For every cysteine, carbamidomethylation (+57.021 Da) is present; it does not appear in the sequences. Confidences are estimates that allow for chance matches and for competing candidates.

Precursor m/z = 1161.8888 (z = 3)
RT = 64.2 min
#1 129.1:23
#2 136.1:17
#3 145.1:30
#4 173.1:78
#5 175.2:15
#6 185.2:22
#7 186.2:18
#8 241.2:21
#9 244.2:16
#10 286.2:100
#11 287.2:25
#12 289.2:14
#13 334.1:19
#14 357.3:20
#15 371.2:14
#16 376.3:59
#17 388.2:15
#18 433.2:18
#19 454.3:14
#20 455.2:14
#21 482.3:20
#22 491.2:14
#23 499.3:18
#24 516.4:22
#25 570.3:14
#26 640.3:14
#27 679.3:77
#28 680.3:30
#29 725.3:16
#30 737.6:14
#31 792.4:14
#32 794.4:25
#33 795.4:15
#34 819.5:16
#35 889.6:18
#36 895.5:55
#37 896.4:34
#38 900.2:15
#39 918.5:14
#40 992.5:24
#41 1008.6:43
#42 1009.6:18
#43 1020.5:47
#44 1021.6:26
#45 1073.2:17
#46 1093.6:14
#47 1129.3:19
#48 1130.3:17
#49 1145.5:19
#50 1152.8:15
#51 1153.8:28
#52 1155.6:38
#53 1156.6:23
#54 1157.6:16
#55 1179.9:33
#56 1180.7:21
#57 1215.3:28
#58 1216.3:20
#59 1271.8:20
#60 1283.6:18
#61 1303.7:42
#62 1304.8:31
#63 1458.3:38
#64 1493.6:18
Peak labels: 286.2: b3, 173.1: b2, 679.3: y7, 376.3: y4, 895.5: y9, 1008.6: y10, 1155.6: y11, 896.4: y9 iso1, 1179.9: y21 2+, 680.3: y7 iso1, 145.1: a2 or y3 2+, 1215.3: y22 2+, 794.4: y8, 1156.6: y11 iso1, 1271.8: y23 2+, 482.3: b5-NH3, 357.3: a4, 1129.3: y20 2+, 1009.6: y10 iso1, 1283.6: y12, 499.3: b5, 1493.6: y28 2+, 900.2: y16 2+, 795.4: y8 iso1, 175.2: y1, 289.2: y3, 491.2: y5, 570.3: b6
Assignment: TALVNAGGEELATLSEEKVCQQFITDSTDSGGR [99%]
Elemental formula: C144H235N41O57S
Organism: Exaiptasia diaphana
Order not shown by the fragments: T1-A2, V4-N5, G7-E10, L14-E17, K18-Q21, S27-T28

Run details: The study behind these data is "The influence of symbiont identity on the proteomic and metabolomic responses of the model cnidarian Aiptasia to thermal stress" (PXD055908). Sample source (organism): Exaiptasia diaphana. Proteins were cut into peptides with trypsin. The measurements used Orbitrap Fusion Lumos as the mass spectrometer and HCD for fragmentation. MS2 resolution: low (0.5 m/z tolerance).